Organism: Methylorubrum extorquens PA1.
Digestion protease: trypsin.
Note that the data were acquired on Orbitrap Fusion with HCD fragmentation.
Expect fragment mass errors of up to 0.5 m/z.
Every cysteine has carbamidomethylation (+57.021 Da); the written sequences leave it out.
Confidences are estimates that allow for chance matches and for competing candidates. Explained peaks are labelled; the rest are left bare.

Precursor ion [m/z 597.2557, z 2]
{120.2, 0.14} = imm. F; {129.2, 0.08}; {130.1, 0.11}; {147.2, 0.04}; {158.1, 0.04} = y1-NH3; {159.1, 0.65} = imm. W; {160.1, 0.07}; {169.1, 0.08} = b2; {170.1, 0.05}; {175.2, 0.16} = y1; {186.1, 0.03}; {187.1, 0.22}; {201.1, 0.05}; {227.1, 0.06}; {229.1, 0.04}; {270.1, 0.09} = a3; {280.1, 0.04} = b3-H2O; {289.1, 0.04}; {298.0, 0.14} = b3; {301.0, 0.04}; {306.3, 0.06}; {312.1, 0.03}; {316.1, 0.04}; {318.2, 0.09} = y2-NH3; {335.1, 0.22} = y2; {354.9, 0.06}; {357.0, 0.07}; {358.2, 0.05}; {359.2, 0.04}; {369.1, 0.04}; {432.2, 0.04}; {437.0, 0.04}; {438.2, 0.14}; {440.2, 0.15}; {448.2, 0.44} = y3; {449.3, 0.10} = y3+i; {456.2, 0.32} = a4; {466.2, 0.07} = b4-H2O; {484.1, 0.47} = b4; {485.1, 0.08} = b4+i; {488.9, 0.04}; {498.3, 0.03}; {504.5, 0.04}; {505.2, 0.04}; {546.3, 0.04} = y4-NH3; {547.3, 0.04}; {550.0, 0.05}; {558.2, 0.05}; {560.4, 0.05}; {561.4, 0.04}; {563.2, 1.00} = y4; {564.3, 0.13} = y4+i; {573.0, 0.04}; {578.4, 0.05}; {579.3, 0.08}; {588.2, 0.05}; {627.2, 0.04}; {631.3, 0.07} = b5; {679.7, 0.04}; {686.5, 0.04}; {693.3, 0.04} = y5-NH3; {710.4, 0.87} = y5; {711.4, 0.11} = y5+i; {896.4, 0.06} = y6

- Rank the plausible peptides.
  (-17.03)-QGEWFDLCR - 99%

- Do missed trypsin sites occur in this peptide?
  No missed cleavages.

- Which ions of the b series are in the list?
  b2, b3, b4 and b5.